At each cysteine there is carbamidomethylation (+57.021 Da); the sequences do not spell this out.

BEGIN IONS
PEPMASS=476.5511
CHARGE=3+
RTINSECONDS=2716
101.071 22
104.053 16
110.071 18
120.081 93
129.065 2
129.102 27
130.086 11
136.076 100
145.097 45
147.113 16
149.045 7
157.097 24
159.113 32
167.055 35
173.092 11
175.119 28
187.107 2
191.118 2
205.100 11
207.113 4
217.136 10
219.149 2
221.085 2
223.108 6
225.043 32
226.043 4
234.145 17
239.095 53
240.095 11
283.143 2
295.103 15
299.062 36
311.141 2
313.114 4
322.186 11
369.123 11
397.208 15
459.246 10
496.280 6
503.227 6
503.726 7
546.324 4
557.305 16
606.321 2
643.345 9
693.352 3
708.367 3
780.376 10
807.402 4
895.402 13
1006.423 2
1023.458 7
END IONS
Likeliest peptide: TATMQDSSFHFR (very high)
Modified residues: none; Chemical formula: C61H90N18O20S; Theoretical neutral mass: 1426.6299 Da; Mass error: +1.1 ppm; Share of listed intensity explained: 36%; Bond coverage: 9 of 11; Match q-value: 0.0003; Measured neutral mass: 1426.631 Da
Matched peaks: imm(Q) = 101.071 | imm(M) = 104.053 | imm(H) = 110.071 | imm(F) = 120.081 | a2 = 145.097 | b2 = 173.092 | y1 = 175.119 | y2 = 322.186 | y3 = 459.246 | y8-H2O^2 = 503.227 | y8-NH3^2 = 503.726 | y4 = 606.321 | y5 = 693.352 | y6 = 780.376 | y7 = 895.402 | y8-NH3 = 1006.423 | y8 = 1023.458

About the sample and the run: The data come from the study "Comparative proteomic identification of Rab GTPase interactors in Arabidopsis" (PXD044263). The sample was obtained from Arabidopsis thaliana. Experimental condition: strain: Col-0; material: roots; treatment: naphthyl acetic acid; dose: 5 µM; time: 3 days after treatment (17 days growth); medium: 0.3x Murashige and Skoog, 1% sucrose, liquid; extract: anti-GFP co-immunoprecipitation of crosslinked microsomes. Peptides were generated by digestion with trypsin. Measured on Q Exactive.